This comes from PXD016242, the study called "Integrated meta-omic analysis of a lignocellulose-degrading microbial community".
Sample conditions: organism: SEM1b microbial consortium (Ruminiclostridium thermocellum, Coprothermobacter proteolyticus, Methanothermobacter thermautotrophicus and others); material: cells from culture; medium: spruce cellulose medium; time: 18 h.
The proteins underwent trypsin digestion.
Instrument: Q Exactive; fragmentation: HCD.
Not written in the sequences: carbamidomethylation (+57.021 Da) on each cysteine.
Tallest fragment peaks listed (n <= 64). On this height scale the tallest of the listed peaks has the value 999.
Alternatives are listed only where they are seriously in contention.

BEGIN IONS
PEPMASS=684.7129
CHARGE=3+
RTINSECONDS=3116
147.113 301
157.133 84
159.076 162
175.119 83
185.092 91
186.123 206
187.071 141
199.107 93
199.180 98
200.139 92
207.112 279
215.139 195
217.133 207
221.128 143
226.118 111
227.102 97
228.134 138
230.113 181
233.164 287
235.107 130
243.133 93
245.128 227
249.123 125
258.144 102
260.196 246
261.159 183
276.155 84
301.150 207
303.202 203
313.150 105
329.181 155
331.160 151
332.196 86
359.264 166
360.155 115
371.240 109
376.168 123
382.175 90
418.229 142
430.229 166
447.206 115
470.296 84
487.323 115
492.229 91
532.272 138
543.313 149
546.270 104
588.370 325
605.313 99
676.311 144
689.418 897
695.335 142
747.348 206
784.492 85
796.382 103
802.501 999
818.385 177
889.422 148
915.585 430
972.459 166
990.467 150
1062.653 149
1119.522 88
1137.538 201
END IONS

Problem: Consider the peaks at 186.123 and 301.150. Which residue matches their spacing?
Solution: For a gap of 115.027, the match is aspartate (D), with residue mass 115.027.

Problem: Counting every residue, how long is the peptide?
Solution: Residues: 19.

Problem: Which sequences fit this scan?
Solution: GKDPFMAAATFILTTQVLK (near certain, 99%)

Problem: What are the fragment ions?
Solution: 147.113 y1, 186.123 b2, 200.139 internal QV-CO, 215.139 internal LT, 217.133 internal PF-CO, 221.128 internal TF-CO, 228.134 internal QV, 230.113 internal TQ, 233.164 internal FI-CO, 245.128 internal PF, 249.123 internal TF, 260.196 y2, 261.159 internal FI, 301.150 b3, 313.150 internal TTQ-H2O, 329.181 internal TQV, 331.160 internal TTQ, 359.264 y3, 360.155 internal DPF, 376.168 internal PFM, 430.229 internal TTQV, 447.206 internal PFMA, 470.296 y4-NH3, 487.323 y4, 588.370 y5, 676.311 b6, 689.418 y6, 747.348 b7, 784.492 y7-H2O, 802.501 y7, 818.385 b8, 889.422 b9, 915.585 y8, 972.459 b10-H2O, 990.467 b10, 1062.653 y9, 1119.522 b11-H2O, 1137.538 b11

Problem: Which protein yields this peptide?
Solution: Amidohydrolase subfamily (COPRO5265_1347, B5YA51, Coprothermobacter proteolyticus), residues 198 to 216.